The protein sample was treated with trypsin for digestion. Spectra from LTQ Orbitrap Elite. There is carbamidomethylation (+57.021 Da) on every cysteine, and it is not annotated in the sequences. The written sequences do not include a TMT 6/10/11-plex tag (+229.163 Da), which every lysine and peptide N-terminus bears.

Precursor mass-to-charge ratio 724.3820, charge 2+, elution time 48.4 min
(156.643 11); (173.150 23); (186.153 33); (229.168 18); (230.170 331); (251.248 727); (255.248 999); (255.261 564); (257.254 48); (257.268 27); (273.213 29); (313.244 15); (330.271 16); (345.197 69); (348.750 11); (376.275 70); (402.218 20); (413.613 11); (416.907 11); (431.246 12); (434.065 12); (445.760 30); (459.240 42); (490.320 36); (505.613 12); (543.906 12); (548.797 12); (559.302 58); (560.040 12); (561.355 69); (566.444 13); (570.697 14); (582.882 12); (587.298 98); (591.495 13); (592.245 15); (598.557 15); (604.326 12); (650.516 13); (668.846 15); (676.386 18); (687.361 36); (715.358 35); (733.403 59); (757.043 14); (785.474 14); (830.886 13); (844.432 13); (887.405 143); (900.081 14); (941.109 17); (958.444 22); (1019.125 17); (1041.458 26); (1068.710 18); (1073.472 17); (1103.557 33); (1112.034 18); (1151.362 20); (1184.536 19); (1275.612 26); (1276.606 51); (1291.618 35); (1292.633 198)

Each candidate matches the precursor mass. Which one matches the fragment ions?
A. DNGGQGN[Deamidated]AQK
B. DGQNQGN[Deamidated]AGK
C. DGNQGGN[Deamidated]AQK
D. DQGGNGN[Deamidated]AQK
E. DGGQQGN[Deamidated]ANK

Answer: E

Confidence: 99%
Ion assignments: 230.170 [intact tag], 887.405 [b7], 587.298 [b4], 376.275 [y1], 561.355 [y3], 345.197 [b1], 733.403 [y5], 559.302 [a4], 459.240 [b3], 490.320 [y2], 687.361 [a5], 715.358 [b5], 1103.557 [y9], 958.444 [b8], 402.218 [b2], 676.386 [y4], 844.432 [y6-NH3], 431.246 [a3]